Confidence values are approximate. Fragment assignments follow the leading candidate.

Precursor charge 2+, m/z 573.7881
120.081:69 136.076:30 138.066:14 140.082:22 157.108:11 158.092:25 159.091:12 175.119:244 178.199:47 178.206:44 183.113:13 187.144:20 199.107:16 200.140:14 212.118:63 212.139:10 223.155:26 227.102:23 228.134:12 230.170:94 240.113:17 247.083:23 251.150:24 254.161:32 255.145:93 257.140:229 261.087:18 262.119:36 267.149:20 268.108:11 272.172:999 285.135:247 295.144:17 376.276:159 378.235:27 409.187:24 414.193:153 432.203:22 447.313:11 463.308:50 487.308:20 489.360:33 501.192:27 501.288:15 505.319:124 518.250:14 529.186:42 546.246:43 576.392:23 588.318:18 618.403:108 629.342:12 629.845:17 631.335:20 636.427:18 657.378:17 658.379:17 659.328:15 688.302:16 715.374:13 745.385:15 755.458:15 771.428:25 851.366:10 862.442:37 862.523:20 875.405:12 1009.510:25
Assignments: imm F 120.081, y1-H2O 157.108, y1-NH3 158.092, y1 175.119, int(NI-CO) 200.140, int(NI) 228.134, y2-H2O 254.161, y2-NH3 255.145, a2 257.140, int(FN) 262.119, int(FF-CO) 267.149, y2 272.172, b2 285.135, int(FF) 295.144, int(FFN) 409.187, b3-H2O 414.193, b3 432.203, a4 518.250, b4 546.246, a5 631.335, b5 659.328, y6 715.374, y7 862.442, b7 875.405, y8 1009.510
Candidates:
1) HFFNITDPR - 99%
Modified residues: none
Molecular formula: C53H75N15O14
Calculated mass: 1145.5618 Da
Precursor mass error: -0.1 ppm
Bonds covered: 7 of 8
From protein: Sideroflexin-2 (Sfxn2, Q925N2)
Neutral mass: 1145.562 Da
Residues the ladder does not order: T6-D7

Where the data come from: Derived from Mus musculus. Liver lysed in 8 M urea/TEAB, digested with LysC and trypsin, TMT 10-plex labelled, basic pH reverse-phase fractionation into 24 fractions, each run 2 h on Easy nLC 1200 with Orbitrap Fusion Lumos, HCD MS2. The peptides result from digestion with trypsin. Spectra were acquired by HCD fragmentation; the instrument was Orbitrap Fusion Lumos.